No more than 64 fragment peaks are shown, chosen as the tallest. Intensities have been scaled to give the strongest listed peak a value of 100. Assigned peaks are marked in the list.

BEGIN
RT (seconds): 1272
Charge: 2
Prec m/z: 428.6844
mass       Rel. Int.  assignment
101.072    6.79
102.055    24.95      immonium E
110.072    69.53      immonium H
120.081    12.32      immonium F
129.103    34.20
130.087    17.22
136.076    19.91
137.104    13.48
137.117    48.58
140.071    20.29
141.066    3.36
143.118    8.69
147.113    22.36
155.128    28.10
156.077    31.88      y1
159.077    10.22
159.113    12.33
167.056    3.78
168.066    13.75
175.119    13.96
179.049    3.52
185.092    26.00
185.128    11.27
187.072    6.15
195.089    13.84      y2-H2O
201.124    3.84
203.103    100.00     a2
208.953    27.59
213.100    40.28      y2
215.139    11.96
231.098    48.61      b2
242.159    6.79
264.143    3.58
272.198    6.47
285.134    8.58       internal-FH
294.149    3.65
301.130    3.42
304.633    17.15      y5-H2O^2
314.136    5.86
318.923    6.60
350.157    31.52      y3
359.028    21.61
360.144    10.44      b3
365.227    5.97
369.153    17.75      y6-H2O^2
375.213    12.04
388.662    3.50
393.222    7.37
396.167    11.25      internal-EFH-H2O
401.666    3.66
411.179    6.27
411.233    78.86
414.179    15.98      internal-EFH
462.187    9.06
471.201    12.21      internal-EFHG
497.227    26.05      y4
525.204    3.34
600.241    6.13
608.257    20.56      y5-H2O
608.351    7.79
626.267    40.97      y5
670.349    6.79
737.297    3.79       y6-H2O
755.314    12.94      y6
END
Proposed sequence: TEEFHGH
Estimated confidence: 0.99
Mods: none
Precursor error: +3.6 ppm
Backbone bonds with an ion: 6 of 6
Taxon: Homo sapiens
Order taken from the database: none

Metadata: Taxonomy: Homo sapiens. Recorded for this sample: material: formalin-fixed paraffin-embedded tumor tissue; clinical group: diffuse large B-cell lymphoma; mixed: patient tumor and super-SILAC cell line standard; extract: tryptic peptides, strong anion exchange fractionation. Frag. method: HCD.